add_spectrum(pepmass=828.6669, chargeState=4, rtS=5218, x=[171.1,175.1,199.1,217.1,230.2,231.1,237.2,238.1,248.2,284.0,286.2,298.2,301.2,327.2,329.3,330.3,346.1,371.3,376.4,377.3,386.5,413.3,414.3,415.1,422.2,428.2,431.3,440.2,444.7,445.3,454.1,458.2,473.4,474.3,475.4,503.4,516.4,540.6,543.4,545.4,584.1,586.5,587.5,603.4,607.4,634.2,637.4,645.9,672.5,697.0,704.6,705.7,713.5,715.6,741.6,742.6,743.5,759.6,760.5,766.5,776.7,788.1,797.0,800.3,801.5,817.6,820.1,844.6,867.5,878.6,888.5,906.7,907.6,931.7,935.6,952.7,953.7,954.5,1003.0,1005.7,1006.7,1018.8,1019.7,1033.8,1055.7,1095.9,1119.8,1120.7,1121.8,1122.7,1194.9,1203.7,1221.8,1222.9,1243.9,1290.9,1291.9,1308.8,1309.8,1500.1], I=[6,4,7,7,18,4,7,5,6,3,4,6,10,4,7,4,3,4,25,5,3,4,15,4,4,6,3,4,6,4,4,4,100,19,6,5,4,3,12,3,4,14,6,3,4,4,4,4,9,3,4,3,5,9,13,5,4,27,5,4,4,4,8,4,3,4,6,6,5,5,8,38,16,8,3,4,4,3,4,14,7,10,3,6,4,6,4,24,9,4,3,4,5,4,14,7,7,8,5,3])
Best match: (+229.16)-VVDESFVDTSPTGPSSADATTSSEELPK(+229.16), probability 99%
Modified residues: a TMT 6/10/11-plex tag on the N-terminus and a TMT 6/10/11-plex tag on K28
Elemental formula: C136[13C]8H229N31[15N]2O55
Bonds covered: 17 of 27
Neutral mass: 3310.638 Da
Explained peaks: {"y1": 376.4, "y2": 473.4, "y3": 586.5, "y4": 715.6, "y5": 844.6, "y6": 931.7, "y7": 1018.8, "y8": 1119.8, "y10": 1291.9, "b3": 543.4, "b4": 672.5, "b5": 759.6, "b6": 906.7, "b7": 1005.7, "b8": 1120.7, "b9": 1221.8, "b10": 1308.8, "b5-H2O": 741.6, "b6-H2O": 888.5, "y1 iso1": 377.3, "y2 iso1": 474.3, "y3 iso1": 587.5, "b5-H2O iso1": 742.6, "b5 iso1": 760.5, "b6 iso1": 907.6, "b7 iso1": 1006.7, "y7 iso1": 1019.7, "b8 iso1": 1121.8, "b9 iso1": 1222.9, "b10 iso1": 1309.8}

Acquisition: The sample is from Homo sapiens. Digestion: trypsin. MS2 spectra: HCD, acquired on Orbitrap Fusion. The fragment scans are low resolution (about ±0.5 m/z).